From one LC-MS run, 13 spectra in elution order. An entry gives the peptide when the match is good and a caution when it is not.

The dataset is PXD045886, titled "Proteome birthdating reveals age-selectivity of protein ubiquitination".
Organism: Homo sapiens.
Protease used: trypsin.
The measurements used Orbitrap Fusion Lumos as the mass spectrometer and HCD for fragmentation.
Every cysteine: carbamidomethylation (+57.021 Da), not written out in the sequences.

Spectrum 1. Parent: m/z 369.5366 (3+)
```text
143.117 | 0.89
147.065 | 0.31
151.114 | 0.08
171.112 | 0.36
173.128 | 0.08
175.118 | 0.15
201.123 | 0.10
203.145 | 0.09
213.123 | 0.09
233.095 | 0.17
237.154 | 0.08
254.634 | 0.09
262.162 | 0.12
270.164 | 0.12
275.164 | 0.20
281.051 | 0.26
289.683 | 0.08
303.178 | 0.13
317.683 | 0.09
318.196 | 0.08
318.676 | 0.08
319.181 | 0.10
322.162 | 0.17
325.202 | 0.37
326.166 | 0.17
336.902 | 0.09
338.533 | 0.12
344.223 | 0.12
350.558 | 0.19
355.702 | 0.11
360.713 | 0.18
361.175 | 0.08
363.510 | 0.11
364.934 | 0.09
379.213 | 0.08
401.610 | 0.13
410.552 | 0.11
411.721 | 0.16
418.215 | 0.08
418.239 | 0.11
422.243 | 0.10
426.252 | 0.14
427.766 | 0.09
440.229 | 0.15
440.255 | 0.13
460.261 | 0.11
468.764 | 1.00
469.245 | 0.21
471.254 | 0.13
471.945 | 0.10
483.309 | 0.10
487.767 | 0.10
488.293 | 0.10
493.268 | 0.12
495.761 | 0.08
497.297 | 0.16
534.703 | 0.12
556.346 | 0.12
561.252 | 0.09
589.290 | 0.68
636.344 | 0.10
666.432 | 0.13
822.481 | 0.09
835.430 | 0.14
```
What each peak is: no ion series assigned
Peptide matches: unidentified

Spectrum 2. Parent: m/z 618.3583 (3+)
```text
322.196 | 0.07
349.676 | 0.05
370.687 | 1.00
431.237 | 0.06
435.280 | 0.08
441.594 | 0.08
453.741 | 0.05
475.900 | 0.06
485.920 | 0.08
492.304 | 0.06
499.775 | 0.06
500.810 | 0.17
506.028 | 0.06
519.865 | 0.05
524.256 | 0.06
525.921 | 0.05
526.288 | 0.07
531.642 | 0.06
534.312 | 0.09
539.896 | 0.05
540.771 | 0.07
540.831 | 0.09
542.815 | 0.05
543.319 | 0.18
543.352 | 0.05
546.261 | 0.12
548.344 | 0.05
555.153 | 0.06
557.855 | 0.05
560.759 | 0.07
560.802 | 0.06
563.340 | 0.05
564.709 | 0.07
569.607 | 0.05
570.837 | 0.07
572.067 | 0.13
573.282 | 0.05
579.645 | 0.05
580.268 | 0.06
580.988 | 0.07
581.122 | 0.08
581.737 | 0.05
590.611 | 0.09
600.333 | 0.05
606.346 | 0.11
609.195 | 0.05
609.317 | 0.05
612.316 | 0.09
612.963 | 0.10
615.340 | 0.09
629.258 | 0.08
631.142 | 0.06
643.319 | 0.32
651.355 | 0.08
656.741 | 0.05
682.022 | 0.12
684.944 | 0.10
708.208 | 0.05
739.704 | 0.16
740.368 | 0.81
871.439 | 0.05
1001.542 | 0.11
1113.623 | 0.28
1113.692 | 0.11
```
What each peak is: no ion series assigned
Peptide matches: no confident match

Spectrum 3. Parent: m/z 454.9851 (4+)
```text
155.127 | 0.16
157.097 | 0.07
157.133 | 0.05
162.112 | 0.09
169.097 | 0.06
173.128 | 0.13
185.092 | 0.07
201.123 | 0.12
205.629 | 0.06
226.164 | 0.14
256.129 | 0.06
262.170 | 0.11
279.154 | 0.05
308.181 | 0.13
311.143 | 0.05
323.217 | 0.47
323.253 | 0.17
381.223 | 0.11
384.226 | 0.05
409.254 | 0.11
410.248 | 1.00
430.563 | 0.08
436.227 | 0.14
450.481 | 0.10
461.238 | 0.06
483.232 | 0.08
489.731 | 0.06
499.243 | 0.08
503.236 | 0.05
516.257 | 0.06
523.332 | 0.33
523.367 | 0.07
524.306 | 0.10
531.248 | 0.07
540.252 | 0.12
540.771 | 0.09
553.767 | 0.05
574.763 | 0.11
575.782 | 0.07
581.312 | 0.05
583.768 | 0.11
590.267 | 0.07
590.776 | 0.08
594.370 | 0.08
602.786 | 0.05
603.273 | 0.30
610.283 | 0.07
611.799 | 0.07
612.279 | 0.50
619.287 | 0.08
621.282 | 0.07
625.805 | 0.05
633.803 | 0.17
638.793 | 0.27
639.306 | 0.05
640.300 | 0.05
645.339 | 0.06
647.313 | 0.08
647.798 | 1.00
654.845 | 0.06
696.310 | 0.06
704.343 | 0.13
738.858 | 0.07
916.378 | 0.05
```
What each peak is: no ion series assigned
Peptide matches: none found

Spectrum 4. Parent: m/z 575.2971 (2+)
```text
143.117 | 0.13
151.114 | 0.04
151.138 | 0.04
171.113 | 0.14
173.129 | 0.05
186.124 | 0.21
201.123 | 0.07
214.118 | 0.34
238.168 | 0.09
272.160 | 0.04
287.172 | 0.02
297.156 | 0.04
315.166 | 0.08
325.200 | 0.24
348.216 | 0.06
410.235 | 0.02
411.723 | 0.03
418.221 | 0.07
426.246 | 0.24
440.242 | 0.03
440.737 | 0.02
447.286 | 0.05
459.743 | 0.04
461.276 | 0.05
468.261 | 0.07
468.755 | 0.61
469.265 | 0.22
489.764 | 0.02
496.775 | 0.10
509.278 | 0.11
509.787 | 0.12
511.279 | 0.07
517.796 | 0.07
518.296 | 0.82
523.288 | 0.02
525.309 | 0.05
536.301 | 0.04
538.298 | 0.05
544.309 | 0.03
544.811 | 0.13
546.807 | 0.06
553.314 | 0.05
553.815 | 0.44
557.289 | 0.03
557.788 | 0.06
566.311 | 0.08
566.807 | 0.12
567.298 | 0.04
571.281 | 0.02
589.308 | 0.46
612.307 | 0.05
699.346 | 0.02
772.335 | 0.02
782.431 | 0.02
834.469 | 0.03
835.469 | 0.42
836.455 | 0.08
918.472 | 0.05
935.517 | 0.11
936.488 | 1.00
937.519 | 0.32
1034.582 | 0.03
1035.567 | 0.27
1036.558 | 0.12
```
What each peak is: no ion series assigned
Peptide matches: not identified

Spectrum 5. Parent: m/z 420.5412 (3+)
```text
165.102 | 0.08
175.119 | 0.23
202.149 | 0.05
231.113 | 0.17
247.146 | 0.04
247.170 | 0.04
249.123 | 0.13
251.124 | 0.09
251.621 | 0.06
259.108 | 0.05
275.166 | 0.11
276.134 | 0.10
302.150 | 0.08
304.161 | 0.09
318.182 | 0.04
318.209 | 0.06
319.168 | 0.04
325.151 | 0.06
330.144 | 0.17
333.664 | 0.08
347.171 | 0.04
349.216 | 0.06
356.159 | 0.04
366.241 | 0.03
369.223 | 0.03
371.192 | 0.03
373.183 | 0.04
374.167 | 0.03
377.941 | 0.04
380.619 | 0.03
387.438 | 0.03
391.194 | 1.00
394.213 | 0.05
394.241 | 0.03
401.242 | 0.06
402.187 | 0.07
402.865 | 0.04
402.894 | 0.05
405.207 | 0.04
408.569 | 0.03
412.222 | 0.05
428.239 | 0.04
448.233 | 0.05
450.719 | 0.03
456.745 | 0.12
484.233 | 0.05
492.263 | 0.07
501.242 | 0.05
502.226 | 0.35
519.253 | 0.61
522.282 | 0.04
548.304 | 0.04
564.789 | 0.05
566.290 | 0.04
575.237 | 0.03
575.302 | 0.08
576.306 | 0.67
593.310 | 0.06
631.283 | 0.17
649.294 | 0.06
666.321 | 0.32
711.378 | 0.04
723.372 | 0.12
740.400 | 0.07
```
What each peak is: no ion series assigned
Peptide matches: not identified

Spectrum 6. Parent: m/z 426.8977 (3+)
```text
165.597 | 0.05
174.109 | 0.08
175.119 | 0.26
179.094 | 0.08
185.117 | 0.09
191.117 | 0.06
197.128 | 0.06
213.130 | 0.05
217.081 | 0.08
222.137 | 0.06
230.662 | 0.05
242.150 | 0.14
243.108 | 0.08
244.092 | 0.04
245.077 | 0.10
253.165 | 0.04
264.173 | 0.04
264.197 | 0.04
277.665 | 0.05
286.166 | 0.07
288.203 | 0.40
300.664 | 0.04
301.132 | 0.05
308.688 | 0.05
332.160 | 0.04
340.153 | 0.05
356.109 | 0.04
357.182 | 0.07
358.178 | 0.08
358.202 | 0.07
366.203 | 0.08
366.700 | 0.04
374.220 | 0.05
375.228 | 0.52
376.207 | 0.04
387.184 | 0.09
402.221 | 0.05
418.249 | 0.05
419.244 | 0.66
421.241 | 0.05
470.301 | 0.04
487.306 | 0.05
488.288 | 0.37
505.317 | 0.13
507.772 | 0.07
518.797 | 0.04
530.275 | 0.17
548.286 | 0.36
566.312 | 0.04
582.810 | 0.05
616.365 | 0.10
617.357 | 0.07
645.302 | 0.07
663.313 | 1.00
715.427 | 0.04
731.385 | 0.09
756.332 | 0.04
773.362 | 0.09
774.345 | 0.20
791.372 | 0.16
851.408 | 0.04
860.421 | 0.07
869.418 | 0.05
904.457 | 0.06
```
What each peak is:
y5	663.313
b3	375.228
y4	548.286
y6-NH3	774.345
y4-H2O	530.275
y6	791.372
internal LQ	242.150
b5	616.365
y6-H2O²⁺	387.184
y6-H2O	773.362
b6²⁺	366.203
internal LQD	357.182
b3-NH3	358.202
y5-H2O	645.302
y7	904.457
b5²⁺	308.688
internal QD	244.092
b4-H2O	470.301
y5²⁺	332.160
Peptide matches:
- THK(+8)LQDPHER(+10) (30%)
- other (70%)

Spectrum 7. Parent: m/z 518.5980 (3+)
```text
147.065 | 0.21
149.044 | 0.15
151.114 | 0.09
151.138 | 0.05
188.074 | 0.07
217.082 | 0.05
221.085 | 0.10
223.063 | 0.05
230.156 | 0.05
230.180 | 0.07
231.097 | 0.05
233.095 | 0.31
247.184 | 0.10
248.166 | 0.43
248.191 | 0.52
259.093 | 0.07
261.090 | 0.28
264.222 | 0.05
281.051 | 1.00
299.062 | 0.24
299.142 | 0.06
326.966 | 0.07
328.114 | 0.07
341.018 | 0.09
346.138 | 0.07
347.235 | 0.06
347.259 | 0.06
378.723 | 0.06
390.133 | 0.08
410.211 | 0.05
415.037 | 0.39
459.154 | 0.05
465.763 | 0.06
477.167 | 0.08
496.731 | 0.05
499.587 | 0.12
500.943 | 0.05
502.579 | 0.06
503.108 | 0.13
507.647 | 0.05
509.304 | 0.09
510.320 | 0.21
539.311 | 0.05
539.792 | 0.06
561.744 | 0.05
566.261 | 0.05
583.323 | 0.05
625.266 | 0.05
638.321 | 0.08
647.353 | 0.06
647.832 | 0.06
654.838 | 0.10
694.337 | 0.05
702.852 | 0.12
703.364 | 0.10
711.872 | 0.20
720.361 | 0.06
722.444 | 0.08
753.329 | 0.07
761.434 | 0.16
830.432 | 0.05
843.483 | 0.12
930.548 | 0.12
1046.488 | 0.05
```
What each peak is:
y2	248.191
a2	233.095
b2	261.090
y13²⁺	711.872
y13-NH3²⁺	703.364
y2-H2O	230.180
y12²⁺	647.353
b6	625.266
y4	539.311
y1	151.138
Peptide matches:
- MELHGGNR(+6)GGYQPK(+4) (40%)
- other (60%)

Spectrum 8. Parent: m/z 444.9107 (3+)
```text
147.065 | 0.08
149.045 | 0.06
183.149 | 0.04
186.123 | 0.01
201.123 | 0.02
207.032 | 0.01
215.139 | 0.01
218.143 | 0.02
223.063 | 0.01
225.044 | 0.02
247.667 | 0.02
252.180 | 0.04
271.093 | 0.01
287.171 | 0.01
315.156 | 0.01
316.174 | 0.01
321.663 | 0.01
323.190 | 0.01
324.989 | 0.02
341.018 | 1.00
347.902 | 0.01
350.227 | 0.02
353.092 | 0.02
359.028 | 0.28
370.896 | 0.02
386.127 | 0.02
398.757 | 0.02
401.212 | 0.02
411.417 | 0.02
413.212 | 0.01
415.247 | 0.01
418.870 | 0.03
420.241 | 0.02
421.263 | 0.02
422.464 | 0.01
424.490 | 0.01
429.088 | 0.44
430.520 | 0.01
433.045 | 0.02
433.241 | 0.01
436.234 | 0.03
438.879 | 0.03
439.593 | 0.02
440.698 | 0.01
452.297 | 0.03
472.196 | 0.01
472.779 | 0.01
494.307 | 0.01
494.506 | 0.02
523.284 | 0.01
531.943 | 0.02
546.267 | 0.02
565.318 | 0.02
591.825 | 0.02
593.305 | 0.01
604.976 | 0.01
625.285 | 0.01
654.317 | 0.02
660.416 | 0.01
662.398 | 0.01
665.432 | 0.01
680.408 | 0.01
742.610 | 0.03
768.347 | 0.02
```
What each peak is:
y2	252.180
y4	452.297
b2	201.123
y6-H2O	662.398
y9²⁺	523.284
y8-NH3²⁺	433.241
y6	680.408
Peptide matches:
- TVSYTTEVSLPK(+8) (30%)
- other (70%)

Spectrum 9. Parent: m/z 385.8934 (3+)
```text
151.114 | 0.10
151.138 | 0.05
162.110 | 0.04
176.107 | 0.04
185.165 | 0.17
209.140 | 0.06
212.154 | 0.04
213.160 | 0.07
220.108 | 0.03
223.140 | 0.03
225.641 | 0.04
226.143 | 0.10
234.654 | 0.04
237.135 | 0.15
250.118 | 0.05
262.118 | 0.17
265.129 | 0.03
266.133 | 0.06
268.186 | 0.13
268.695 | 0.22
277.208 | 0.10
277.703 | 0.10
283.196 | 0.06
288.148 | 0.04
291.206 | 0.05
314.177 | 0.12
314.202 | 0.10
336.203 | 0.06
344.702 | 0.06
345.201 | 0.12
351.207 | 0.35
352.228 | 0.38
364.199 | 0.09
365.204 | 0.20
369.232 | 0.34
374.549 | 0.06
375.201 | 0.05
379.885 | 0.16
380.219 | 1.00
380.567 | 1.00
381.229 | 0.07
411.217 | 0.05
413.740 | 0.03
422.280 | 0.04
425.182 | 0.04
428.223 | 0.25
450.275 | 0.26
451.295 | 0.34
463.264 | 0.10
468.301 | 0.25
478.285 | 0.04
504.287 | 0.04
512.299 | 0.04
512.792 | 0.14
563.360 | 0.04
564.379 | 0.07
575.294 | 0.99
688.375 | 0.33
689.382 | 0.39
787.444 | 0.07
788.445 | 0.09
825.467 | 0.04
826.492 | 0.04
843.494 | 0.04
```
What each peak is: no ion series assigned
Peptide matches: not identified

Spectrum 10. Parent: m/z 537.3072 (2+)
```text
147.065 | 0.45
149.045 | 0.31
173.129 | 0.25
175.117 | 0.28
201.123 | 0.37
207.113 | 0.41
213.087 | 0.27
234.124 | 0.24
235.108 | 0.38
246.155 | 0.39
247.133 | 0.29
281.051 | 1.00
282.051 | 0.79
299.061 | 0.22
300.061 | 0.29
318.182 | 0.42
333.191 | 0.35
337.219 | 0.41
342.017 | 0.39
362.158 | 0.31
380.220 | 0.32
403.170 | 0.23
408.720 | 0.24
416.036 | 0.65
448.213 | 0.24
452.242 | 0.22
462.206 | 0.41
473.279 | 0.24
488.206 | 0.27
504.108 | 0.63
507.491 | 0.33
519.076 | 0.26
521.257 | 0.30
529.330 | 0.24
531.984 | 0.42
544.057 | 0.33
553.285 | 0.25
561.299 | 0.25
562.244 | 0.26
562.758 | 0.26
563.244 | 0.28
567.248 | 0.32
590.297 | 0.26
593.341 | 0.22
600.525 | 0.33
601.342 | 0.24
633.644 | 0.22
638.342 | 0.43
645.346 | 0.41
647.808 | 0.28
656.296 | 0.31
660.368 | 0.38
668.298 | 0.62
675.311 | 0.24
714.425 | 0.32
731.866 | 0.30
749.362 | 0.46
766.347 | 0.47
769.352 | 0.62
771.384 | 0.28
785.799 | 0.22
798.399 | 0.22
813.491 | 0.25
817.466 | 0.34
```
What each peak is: no ion series assigned
Peptide matches: no reliable match

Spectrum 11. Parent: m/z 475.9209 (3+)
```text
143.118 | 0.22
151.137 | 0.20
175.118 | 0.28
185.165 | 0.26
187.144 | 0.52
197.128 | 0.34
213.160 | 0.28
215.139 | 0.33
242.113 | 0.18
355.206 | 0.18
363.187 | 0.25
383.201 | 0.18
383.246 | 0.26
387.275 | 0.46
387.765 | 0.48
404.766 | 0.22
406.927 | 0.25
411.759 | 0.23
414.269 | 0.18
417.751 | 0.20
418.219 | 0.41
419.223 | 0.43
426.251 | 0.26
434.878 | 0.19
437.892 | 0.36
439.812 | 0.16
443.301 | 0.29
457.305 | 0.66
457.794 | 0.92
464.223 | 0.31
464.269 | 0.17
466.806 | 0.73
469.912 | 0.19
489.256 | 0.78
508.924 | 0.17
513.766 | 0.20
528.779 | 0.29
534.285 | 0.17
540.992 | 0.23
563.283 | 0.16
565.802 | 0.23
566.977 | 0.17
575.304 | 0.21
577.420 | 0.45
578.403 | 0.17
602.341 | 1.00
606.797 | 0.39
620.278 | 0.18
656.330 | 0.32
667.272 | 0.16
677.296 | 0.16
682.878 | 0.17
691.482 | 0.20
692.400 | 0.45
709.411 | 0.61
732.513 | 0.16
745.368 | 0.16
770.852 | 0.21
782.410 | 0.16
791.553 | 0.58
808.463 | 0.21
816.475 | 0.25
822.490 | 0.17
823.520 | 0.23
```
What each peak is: no ion series assigned
Peptide matches: not identified

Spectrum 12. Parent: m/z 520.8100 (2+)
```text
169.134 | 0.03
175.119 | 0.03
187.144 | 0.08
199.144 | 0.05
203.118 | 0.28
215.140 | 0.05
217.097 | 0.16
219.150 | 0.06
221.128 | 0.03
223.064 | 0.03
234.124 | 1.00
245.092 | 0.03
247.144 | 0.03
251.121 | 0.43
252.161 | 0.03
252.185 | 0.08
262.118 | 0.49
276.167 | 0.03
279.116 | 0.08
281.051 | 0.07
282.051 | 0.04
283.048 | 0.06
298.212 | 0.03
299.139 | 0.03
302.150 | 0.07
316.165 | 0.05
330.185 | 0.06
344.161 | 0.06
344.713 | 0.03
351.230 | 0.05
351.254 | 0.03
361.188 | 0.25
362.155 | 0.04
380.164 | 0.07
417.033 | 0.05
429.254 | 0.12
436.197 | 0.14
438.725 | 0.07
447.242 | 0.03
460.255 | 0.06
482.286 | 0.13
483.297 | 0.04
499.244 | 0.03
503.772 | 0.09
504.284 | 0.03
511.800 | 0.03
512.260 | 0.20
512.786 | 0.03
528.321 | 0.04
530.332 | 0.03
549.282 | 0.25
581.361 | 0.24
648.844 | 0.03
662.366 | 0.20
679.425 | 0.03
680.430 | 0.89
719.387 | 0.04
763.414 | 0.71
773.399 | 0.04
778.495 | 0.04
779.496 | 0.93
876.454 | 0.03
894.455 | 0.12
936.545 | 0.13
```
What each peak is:
a2	234.124
y7	779.496
y6	680.430
b2	262.118
b3	361.188
y5	581.361
internal VVVM	429.254
y2	252.185
b4	460.255
internal FV-CO	219.150
internal VVM	330.185
b3-NH3	344.161
internal VV	199.144
y3	351.254
b2-NH3	245.092
internal VVV	298.212
internal FV	247.144
prec-H2O²⁺	511.800
Peptide matches:
- NFVVVMVTK(+4) (99%)
Formula: C48H77[2H]4N11O12S

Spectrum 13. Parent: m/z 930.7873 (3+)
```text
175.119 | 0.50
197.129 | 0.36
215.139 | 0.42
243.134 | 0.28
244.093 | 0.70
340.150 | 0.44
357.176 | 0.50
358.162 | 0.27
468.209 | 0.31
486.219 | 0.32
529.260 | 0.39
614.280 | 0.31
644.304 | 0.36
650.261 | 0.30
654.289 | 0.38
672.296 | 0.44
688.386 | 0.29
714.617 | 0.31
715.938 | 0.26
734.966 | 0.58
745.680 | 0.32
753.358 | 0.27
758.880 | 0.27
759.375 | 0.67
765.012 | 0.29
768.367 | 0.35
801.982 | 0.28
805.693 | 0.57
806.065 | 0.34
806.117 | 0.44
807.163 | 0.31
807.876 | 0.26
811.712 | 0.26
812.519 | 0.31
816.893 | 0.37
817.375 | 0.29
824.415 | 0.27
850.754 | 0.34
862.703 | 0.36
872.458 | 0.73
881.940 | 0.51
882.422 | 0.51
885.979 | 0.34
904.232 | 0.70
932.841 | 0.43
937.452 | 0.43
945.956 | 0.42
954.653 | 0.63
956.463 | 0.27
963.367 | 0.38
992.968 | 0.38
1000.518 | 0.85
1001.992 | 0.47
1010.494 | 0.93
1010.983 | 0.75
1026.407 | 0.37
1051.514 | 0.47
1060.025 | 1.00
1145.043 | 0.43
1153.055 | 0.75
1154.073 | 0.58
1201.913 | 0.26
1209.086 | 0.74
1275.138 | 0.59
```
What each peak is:
y18²⁺	1060.025
y1	175.119
y18-NH3²⁺	1051.514
b5	672.296
b5-H2O	654.289
a5	644.304
b6-NH3	768.367
Peptide matches:
- QEDWILAYSQDQKLYSSAEFGRR (20%)
- QDLEAAYHITDIHEALALSEVGNDR(+10) (10%)
- other (70%)
Another sequence also explains some of the peaks.